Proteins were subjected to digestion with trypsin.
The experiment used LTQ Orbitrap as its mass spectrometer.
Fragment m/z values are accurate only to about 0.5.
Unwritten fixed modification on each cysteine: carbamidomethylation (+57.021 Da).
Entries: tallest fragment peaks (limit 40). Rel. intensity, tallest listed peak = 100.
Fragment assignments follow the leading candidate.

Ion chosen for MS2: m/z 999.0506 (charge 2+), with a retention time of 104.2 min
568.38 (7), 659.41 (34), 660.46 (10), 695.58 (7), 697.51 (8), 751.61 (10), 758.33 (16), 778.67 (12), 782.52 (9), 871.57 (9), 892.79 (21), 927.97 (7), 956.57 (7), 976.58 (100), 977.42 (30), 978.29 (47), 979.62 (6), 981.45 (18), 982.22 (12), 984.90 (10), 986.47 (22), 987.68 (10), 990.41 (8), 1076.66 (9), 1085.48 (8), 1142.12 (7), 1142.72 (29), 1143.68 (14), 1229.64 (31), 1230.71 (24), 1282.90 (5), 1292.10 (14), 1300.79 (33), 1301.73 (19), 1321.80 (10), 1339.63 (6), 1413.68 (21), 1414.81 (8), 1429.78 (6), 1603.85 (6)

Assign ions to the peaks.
{"659.41": "y5", "758.33": "y6", "871.57": "y7", "986.47": "y8", "1085.48": "y9", "1142.72": "y10", "1229.64": "y11", "1300.79": "y12", "1413.68": "y13", "697.51": "b6", "1282.90": "y12-H2O", "1321.80": "b13-NH3", "660.46": "y5+i", "1143.68": "y10+i", "1230.71": "y11+i", "1301.73": "y12+i", "1414.81": "y13+i"}

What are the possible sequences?
VQENLLASGVDLVTYITR[Label:13C(6)]
Estimated confidence: very strong